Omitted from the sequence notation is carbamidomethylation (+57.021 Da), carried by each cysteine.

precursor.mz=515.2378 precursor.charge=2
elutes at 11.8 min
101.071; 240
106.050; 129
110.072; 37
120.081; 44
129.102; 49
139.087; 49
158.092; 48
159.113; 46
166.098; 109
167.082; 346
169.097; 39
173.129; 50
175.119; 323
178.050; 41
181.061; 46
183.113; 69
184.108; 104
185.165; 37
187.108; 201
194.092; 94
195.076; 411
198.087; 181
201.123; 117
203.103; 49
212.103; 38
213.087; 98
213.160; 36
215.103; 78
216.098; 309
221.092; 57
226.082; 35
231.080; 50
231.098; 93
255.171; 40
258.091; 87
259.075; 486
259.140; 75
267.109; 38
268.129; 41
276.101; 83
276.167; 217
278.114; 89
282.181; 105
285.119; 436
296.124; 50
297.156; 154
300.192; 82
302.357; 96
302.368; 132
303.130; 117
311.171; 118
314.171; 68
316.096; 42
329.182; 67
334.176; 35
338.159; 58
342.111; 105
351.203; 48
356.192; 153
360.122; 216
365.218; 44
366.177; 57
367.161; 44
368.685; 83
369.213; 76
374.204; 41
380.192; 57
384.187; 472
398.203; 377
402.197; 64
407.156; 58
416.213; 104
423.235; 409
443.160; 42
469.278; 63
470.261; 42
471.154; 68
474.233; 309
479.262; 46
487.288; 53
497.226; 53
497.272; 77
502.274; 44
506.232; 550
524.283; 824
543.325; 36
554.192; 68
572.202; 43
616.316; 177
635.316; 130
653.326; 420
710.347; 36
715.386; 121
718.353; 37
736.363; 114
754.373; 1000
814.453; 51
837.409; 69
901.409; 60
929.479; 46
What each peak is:
y(1) +R	175.12
y(2) +T	276.17
y(3) +F	423.24
y(4) +T	524.28
y(5) +E	653.33
y(6) +T	754.37
y(7) +M(+15.99)	901.41
b(2) +QM(+15.99)	276.10
y(1)-NH3	158.09
y(2)-NH3	259.14
y(5)-H2O	635.32
y(6)-H2O	736.36
y(6)-H2O++	368.69
y(7)-CH4SO	837.41
b(2)-CH4SO	212.10
b(2)-H2O	258.09
b(2)-NH3	259.08
b(3)-NH3	360.12
a(1)	101.07
precursor-H2O++	506.23
int TE-CO	203.10
int TE-H2O	213.09
int TE	231.10
imm(F)	120.08
Ranked matches:
* QM(+15.99)TETFTR (99%)
Cleavages seen: 7 of 7
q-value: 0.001
Order not shown by the fragments: none

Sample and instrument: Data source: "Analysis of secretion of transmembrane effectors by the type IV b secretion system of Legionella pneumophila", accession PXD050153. The sample originates from Legionella pneumophila. Digestion was done with trypsin. Fragmentation by HCD; spectra measured on Q Exactive.